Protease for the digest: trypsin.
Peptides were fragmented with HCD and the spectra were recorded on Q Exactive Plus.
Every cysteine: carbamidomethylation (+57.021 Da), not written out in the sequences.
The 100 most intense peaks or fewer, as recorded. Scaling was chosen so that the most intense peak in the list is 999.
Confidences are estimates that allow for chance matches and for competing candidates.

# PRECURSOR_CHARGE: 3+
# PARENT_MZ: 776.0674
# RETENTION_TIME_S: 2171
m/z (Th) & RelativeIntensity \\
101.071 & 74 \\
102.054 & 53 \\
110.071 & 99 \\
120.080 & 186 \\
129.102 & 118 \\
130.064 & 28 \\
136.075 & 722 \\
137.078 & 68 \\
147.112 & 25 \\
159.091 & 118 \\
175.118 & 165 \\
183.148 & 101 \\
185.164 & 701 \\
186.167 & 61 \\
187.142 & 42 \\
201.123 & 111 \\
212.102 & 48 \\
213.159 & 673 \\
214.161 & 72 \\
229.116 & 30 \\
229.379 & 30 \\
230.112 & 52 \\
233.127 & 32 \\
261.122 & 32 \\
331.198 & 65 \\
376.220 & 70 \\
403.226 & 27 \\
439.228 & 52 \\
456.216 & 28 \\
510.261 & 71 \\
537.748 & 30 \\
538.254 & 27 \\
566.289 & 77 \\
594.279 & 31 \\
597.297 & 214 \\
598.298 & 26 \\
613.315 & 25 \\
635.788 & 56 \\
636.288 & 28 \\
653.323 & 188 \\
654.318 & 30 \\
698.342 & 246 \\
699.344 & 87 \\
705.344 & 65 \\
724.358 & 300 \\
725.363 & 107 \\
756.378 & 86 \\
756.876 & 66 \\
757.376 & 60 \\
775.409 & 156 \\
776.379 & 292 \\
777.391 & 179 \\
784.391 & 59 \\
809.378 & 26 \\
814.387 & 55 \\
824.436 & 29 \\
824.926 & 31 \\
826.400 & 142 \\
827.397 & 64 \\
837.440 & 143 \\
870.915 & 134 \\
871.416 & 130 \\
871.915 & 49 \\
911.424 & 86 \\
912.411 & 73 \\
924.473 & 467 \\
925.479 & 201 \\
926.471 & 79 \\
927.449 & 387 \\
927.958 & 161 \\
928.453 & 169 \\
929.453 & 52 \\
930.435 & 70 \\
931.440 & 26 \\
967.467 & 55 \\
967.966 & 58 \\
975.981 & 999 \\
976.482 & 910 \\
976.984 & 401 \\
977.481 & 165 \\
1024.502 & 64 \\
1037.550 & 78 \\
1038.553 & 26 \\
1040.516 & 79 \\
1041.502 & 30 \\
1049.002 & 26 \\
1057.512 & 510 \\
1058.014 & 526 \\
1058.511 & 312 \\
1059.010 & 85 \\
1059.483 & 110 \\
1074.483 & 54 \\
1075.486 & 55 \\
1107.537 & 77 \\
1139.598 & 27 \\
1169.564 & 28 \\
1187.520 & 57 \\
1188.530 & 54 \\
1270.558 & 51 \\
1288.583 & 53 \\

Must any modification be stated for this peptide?
Negative.

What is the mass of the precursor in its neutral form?
Applying (m/z − 1.00728) × 3 yields 2325.180 Da.

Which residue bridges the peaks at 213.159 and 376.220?
The peaks are 163.061 apart, matching tyrosine (Y) with residue mass 163.063.

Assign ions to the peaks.
101.07	Imm-Q
102.05	Imm-E
136.08	Imm-Y
137.08	Imm-Y M+1
159.09	Imm-W
175.12	y1
185.16	a2
186.17	a2 M+1
212.10	TQ-H2O internal
213.16	b2
214.16	b2 M+1
230.11	TQ internal
233.13	YP-CO internal
261.12	YP internal
376.22	b3
439.23	y3
510.26	y4
597.30	y5
598.30	y5 M+1
698.34	y6
699.34	y6 M+1
705.34	y17^3
756.38	y12^2
756.88	y12^2 M+1
757.38	y12^2 M+2
809.38	y7-NH3
826.40	y7
827.40	y7 M+1
870.92	y14^2
871.42	y14^2 M+1
871.92	y14^2 M+2
927.45	y8
928.45	y8 M+1
929.45	y8 M+2
967.47	y16-NH3^2
967.97	y16-NH3^2 M+1
975.98	y16^2
976.48	y16^2 M+1
976.98	y16^2 M+2
977.48	y16^2 M+3
1057.51	y17^2
1058.01	y17^2 M+1
1058.51	y17^2 M+2
1059.01	y17^2 M+3
1139.60	b9-H2O
1169.56	y10

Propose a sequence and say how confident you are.
LVYPINDRWEITQTSAYTR
How sure: 99%